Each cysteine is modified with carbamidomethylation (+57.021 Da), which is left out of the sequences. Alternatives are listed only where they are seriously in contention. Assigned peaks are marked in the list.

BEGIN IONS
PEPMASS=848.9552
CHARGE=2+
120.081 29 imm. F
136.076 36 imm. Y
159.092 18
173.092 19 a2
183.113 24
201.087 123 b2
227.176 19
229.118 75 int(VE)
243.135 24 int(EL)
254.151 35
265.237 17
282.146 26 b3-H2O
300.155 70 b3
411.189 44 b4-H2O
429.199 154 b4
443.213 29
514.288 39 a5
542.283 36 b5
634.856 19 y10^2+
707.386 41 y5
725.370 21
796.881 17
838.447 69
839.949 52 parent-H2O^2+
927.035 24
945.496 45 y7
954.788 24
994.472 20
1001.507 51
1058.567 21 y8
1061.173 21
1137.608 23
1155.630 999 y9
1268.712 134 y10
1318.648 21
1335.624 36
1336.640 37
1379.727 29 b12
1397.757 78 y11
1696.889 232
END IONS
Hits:
1. EAVELPLTHFELYK[Label:13C(6)15N(2)] (prob. 99%)
Share of listed intensity explained: 74%; Bond coverage: 8 of 13; Source protein: 26S proteasome regulatory subunit 6B (PSMC4, P43686); Order not fixed by the main ion series: E1-A2, T8-H9, F10-L12, Y13-K14

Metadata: Material from Homo sapiens was analysed. Sample conditions: strain: Jurkat T cells with heavy-labelled Raji B cells; material: PD-1-OST affinity-purified complexes from cell lysate; extract: Strep-Tactin affinity purification. The digest was prepared with trypsin. Analysis was carried out on Orbitrap Fusion Lumos. Fragment peaks have been charge-reduced to 1+ wherever their charge could be determined.